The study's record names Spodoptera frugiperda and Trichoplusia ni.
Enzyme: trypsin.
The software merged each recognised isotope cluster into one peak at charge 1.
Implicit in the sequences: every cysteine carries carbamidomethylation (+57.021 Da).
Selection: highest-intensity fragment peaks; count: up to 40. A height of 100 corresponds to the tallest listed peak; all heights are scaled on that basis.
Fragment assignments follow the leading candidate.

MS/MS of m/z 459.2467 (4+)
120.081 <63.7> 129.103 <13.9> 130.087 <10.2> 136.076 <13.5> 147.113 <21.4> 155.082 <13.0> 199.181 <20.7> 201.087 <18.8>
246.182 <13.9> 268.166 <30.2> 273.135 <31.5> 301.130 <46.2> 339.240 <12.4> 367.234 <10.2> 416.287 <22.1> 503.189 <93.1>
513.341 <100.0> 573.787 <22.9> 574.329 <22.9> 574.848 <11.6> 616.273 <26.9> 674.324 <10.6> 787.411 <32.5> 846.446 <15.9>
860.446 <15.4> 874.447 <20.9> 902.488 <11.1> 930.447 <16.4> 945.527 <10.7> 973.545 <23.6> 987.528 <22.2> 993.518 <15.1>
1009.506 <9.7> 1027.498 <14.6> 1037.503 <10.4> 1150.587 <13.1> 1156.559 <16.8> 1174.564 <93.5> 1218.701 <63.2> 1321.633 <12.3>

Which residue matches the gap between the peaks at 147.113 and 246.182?
The match is valine (V): gap 99.069, residue mass 99.068.

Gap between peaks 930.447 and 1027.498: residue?
Gap of 97.051 observed, consistent with residue mass 97.053 for proline (P).

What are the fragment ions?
{"147.113": "y1", "246.182": "y2", "416.287": "y4", "513.341": "y5", "1218.701": "y11", "301.130": "b2", "503.189": "b4", "616.273": "b5", "930.447": "b8", "1027.498": "b9", "1174.564": "b10", "1321.633": "b11", "129.103": "y1-H2O", "130.087": "y1-NH3", "1156.559": "b10-H2O", "273.135": "a2", "155.082": "internal-PG", "268.166": "internal-PGL", "367.234": "internal-PGLV", "120.081": "imm F", "136.076": "imm Y"}

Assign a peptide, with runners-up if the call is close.
HYSDLASRPFFPGLVK
Conf.: 0.99

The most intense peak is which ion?
m/z 513.341 represents y5, namely the last 5 residues (PGLVK), charge 1+.